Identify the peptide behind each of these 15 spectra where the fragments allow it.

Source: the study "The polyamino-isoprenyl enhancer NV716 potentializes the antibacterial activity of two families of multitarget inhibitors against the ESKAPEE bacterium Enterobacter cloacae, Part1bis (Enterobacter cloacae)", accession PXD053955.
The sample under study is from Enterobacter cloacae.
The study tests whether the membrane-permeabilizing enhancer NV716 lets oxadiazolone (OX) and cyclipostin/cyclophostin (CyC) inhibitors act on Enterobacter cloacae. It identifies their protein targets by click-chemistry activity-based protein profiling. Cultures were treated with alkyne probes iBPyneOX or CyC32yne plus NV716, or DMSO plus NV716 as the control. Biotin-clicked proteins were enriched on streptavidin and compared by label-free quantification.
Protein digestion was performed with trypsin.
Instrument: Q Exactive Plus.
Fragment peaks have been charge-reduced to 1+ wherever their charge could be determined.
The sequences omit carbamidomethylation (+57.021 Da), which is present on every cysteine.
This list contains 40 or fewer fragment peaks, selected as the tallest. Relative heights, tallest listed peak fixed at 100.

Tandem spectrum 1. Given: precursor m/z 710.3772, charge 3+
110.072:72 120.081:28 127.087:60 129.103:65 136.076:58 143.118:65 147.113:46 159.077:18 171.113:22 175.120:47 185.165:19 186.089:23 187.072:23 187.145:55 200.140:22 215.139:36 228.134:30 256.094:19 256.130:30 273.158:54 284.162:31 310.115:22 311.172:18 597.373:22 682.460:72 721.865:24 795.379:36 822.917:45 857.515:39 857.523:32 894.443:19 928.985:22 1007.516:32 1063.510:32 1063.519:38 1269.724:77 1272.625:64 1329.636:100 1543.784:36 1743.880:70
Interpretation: TK[Carbamyl]IVTTLGPATDRDNNLEK, 35%
Explained peaks:
mz,ion
1329.636,y12
1743.880,y16
129.103,y1-H2O
1272.625,y11
273.158,b2
147.113,y1
822.917,y15++
857.515,b8
1543.784,y14
256.130,b2-NH3
721.865,y13++
928.985,y17++

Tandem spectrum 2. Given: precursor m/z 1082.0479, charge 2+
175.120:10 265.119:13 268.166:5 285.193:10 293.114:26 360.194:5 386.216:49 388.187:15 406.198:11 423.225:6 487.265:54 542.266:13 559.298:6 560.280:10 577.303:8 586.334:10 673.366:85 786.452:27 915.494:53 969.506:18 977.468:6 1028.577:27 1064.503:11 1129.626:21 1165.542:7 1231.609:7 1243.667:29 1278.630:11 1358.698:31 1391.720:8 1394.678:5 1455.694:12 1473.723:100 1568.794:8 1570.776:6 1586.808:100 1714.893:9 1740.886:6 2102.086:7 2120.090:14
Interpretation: EYLK[Carbamyl]LDDNTIEISVTPNR, 90%
Explained peaks:
mz,ion
1473.723,y13
1586.808,y14
673.366,y6
487.265,y4
915.494,y8
386.216,y3
1358.698,y12
1243.667,y11
786.452,y7
1028.577,y9
293.114,b2
1129.626,y10
388.187,b3-H2O
265.119,a2
406.198,b3
175.120,y1
586.334,y5
285.193,int(LK[Carbamyl])
560.280,b4-NH3
1568.794,y14-H2O
577.303,b4
1740.886,y15-NH3

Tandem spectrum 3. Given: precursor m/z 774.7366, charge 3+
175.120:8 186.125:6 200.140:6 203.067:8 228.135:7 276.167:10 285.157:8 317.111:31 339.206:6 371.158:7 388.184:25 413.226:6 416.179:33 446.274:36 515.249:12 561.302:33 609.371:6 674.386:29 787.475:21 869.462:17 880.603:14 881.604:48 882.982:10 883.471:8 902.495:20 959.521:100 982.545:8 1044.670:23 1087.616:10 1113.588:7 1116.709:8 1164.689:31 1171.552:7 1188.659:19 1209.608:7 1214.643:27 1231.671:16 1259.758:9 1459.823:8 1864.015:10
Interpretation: unassigned

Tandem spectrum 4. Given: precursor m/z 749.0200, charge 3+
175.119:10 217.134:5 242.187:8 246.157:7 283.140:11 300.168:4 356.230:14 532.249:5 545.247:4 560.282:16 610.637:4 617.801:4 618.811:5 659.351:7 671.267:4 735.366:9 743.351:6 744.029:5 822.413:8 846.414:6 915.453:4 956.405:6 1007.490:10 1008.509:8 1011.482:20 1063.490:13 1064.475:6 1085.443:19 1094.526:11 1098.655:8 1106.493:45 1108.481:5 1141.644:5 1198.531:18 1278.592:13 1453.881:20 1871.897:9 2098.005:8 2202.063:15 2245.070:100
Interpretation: FPEHCGIGIK[Carbamyl]PCSEEGTKR, 35%; or FPEHCGIGIKPCSEEGTK[Carbamyl]R, 5%
The fragments leave the site open.
Explained peaks for the leading candidate:
mz,ion
2245.070,precursor
1011.482,b9
1063.490,y9
175.119,y1
1871.897,y16
2098.005,y18
743.351,precursor-NH3+++
532.249,y9++
217.134,a2
671.267,b5
617.801,y10++

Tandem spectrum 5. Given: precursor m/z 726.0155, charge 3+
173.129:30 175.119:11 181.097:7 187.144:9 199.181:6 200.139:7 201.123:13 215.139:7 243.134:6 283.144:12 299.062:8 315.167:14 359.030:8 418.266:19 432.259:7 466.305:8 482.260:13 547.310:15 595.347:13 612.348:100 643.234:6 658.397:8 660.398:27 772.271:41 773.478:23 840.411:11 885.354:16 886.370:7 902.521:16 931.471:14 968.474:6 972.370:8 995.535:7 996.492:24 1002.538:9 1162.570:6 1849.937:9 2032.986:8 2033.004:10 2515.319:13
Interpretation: AAPSYEELSSSQELLETGIK and an aluminium ion in place of three protons (+23.958 Da), position not fixed by the fragments, 40%
Explained peaks:
mz,ion
772.271,b7
660.398,y6
773.478,y7
418.266,y4
902.521,y8
885.354,b8
547.310,y5
201.123,y4-NH3++
643.234,b6

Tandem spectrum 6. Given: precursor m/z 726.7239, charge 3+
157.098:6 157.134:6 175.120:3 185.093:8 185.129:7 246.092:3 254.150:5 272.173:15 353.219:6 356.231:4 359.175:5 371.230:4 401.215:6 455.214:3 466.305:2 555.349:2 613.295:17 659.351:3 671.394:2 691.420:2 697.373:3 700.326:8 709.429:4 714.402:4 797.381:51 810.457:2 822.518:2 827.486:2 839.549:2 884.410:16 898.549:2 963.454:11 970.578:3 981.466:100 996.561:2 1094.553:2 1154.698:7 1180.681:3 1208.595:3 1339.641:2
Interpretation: LASVLAK[Carbamyl]LMNLPSPSPDEPR, 90%
Explained peaks:
mz,ion
981.466,y9
797.381,y7
613.295,y5
884.410,y8
272.173,y2
963.454,y9-H2O
185.093,int(PS)
700.326,y6
185.129,b2
157.098,int(PS-CO)
401.215,y3
353.219,b4-H2O
157.134,a2
254.150,b3-H2O
359.175,int(LMN)
371.230,b4
709.429,b7-NH3
356.231,int(LAK[Carbamyl])
1208.595,y11
970.578,b9
246.092,int(MN)
175.120,y1
1180.681,b11-NH3
466.305,b5-H2O
1094.553,y10
555.349,b6
1339.641,y12
822.518,b8-NH3

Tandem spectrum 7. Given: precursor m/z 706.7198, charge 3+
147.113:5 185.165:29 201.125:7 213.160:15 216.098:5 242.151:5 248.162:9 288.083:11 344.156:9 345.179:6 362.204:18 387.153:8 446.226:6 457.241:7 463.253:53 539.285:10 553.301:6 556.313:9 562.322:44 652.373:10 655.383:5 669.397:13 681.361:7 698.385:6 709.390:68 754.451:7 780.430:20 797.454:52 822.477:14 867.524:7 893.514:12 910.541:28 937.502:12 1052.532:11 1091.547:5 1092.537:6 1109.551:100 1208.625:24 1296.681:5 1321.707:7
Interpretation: VLGDK[Carbamyl]IQLVGDDLFVTNTK, 85%
Explained peaks:
mz,ion
1109.551,y10
709.390,y6
463.253,y4
797.454,b7
562.322,y5
185.165,a2
910.541,b8
1208.625,y11
780.430,b7-NH3
362.204,y3
213.160,b2
822.477,y7
669.397,b6
937.502,y8
893.514,b8-NH3
1052.532,y9
288.083,int(GDD)
539.285,b5-NH3
652.373,b6-NH3
344.156,int(GDK[Carbamyl])
248.162,y2
556.313,b5
387.153,int(VGDD)
1321.707,y12
201.125,int(VT)
457.241,int(LGDK[Carbamyl])
446.226,y4-NH3
345.179,y3-NH3
1091.547,y10-H2O
147.113,y1
1296.681,b12
216.098,int(TN)
242.151,int(IQ)

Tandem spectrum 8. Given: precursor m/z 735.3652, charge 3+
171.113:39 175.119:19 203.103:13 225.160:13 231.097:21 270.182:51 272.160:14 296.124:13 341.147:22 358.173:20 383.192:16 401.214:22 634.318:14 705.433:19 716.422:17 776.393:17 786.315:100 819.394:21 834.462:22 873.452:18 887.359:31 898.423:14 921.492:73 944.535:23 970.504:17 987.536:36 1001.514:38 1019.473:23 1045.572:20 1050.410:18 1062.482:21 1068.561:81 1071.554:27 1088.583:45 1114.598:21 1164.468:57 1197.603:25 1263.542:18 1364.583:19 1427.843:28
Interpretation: GLVEQTNSSLLNENANKDSK[Carbamyl], 30%; or GEKALRAITVNYTPCGHCR at M+1, 25%; or GLVEQTNSSLLNENANK[Carbamyl]DSK, 5%
Explained peaks for the leading candidate:
mz,ion
270.182,b3
171.113,b2
819.394,y7
1062.482,y9
634.318,y5
898.423,b9-H2O

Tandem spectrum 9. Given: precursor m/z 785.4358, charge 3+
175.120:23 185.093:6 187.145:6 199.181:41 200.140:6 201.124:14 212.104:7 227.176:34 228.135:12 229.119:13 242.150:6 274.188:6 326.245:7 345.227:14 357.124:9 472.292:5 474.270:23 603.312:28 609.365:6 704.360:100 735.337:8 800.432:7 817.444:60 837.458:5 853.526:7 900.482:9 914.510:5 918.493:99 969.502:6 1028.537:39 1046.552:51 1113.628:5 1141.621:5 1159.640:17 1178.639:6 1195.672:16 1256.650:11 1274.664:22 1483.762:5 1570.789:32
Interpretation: IIVEK[Carbamyl]NLNLDLQTLTEEAVR, 90%
Explained peaks:
mz,ion
704.360,y6
918.493,y8
817.444,y7
1046.552,y9
199.181,a2
1028.537,y9-H2O
227.176,b2
603.312,y5
474.270,y4
175.120,y1
1274.664,y11
1159.640,y10
1195.672,b10
345.227,y3
201.124,int(VE-CO)
229.119,int(VE)
228.135,int(NL)
1256.650,y11-H2O
900.482,y8-H2O
326.245,b3
242.150,int(LQ)
609.365,b5-NH3
200.140,int(NL-CO)
274.188,y2
1178.639,b10-NH3
1141.621,y10-H2O

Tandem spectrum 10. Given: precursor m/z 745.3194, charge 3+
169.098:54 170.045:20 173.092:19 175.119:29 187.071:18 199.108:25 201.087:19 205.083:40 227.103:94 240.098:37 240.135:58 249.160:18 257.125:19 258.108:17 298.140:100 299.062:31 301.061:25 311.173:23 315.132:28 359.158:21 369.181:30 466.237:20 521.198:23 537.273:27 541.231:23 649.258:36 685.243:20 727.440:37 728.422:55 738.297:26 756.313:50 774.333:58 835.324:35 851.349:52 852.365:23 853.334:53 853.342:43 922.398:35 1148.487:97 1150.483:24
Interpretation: EATEQSQPAAAPEAPAAEQQGE plus an aluminium ion in place of three protons (+23.958 Da), site not determined, 40%
Explained peaks:
mz,ion
298.140,int(APE)
240.135,int(PAA)
774.333,b7
853.334,y8
205.083,y2
649.258,int(PAAE[Cation:Al]QQ)
835.324,y8-H2O
369.181,int(AAPE)
315.132,y3-H2O
537.273,int(PAAAPE)
521.198,int(PAAE[Cation:Al]Q)
541.231,b5-H2O
311.173,int(PAAA)
359.158,int(TEQ)
685.243,y6
466.237,int(PEAPA)
173.092,a2
201.087,b2
187.071,y2-H2O

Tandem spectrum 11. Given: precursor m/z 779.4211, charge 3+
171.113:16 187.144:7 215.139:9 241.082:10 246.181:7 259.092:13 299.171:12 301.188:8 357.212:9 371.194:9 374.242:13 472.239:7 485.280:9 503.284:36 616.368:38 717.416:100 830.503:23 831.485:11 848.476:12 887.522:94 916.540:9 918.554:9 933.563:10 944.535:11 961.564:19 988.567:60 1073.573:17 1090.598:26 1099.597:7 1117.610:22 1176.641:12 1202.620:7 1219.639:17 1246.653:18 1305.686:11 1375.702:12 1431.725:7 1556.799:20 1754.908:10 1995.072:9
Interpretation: GLQK[Carbamyl]LHQIEEETGLTIEQVK, 90%
Explained peaks:
mz,ion
717.416,y6
887.522,y8
988.567,y9
616.368,y5
503.284,y4
1090.598,b9
830.503,y7
1117.610,y10
961.564,b8
1246.653,y11
1073.573,b9-NH3
1219.639,b10
171.113,b2
374.242,y3
259.092,int(EE)
848.476,b7
299.171,b3
1375.702,y12
944.535,b8-NH3
933.563,a8
241.082,int(EE-H2O)
215.139,int(LT)
357.212,y3-NH3
485.280,y4-H2O
371.194,int(QIE)
1099.597,y10-H2O
246.181,y2
1202.620,b10-NH3
472.239,int(TIEQ)
187.144,int(LT-CO)
1431.725,b12-H2O

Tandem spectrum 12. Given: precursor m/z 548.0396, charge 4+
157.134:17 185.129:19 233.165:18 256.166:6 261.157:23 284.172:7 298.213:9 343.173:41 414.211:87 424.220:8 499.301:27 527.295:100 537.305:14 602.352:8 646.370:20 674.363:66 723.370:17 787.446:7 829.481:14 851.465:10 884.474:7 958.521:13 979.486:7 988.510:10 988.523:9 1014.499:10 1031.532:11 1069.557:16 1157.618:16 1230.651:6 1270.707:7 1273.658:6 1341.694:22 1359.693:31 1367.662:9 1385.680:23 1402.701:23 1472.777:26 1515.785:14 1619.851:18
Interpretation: RADAIFIEELHK[Carbamyl]ADLYNK, 30%
Explained peaks:
mz,ion
527.295,b5
414.211,b4
674.363,b6
343.173,b3
499.301,a5
261.157,y2
1385.680,y11-NH3
1402.701,y11
646.370,a6
185.129,int(AI)
157.134,int(AI-CO)
723.370,y6
537.305,y4
1515.785,y12
1031.532,y8
1014.499,y8-NH3
424.220,y3
787.446,b7
1273.658,y10

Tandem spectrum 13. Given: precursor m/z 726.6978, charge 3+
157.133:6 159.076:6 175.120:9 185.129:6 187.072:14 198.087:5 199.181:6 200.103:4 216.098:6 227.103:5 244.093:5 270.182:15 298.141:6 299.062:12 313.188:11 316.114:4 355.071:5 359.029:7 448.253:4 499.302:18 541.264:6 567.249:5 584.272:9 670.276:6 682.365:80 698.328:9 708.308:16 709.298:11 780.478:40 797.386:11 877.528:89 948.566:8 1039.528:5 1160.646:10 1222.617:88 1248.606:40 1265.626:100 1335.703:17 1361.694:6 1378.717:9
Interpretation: GEENTGVILPEAK[Carbamyl]DPHTTAR, 40%
Explained peaks:
mz,ion
1265.626,y11
682.365,y6
1248.606,y11-NH3
270.182,int(GVI)
187.072,b2
797.386,y7
175.120,y1
1378.717,y12
584.272,int(PEAK[Carbamyl]D)
670.276,b7-NH3
216.098,int(NT)
159.076,a2
298.141,int(PEA)
1361.694,y12-NH3
227.103,int(PE)
1039.528,y9
198.087,int(NT-H2O)
244.093,int(EN)
448.253,y4
316.114,b3

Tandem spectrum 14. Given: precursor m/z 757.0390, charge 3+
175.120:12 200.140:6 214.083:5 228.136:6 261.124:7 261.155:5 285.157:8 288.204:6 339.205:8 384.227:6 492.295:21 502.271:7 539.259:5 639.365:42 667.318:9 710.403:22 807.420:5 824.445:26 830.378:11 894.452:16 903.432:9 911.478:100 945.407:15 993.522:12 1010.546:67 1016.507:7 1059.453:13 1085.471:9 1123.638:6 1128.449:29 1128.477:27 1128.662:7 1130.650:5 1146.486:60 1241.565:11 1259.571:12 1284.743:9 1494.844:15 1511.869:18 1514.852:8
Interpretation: [Carbamyl]-STLGHQYDNSLVSNAFGFLR, 80%
Explained peaks:
mz,ion
911.478,y8
1010.546,y9
1146.486,b10
639.365,y5
1128.477,b10-H2O
824.445,y7
710.403,y6
492.295,y4
894.452,y8-NH3
945.407,b8
1059.453,b9
175.120,y1
993.522,y9-NH3
1259.571,b11
830.378,b7
1241.565,b11-H2O
667.318,b6
288.204,y2
1123.638,y10
214.083,b2-H2O
807.420,y7-NH3
539.259,b5

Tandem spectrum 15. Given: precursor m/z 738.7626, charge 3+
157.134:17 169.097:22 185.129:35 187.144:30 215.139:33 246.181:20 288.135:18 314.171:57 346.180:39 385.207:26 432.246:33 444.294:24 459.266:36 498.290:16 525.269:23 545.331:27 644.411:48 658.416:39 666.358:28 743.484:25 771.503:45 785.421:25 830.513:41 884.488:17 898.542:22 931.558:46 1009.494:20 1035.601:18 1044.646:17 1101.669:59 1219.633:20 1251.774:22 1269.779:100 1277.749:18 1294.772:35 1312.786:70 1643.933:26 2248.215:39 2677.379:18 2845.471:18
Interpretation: unknown